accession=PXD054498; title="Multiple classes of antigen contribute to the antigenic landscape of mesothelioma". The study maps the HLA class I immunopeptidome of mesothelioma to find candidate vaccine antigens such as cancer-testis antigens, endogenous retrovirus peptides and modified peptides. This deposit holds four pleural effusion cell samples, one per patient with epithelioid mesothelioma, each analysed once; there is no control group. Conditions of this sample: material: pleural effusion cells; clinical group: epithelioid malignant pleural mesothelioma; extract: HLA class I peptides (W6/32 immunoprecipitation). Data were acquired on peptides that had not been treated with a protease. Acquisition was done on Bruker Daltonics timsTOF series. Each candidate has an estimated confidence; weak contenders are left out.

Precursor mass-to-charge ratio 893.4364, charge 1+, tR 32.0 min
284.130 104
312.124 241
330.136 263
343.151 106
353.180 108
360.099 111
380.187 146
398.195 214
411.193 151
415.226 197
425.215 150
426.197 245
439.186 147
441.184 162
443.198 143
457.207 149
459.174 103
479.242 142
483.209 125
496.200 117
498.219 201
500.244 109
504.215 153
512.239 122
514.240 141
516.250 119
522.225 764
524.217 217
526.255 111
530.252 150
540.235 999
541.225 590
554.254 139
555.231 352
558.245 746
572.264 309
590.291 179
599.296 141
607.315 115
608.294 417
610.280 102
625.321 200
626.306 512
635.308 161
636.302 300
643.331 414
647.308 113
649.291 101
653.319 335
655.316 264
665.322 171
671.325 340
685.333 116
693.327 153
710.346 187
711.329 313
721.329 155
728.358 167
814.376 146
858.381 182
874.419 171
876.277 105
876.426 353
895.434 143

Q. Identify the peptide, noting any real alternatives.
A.
1) EVGGNTLGF	99%

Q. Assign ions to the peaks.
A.
- 330.136: internal-GGNT
- 343.151: b4
- 439.186: b5-H2O
- 457.207: b5
- 530.252: a6
- 540.235: b6-H2O
- 541.225: b6-NH3
- 558.245: b6
- 590.291: y6-H2O
- 608.294: y6
- 643.331: a7
- 647.308: y7-H2O
- 653.319: b7-H2O
- 665.322: y7
- 671.325: b7
- 710.346: b8-H2O
- 711.329: b8-NH3
- 728.358: b8
- 876.426: prec-NH3

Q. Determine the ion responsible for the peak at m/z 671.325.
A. That peak, m/z 671.325, is b7: the first 7 residues (EVGGNTL), charge 1+.

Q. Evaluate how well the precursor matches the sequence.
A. Calculated m/z 893.4363 implies an error of +0.1 ppm.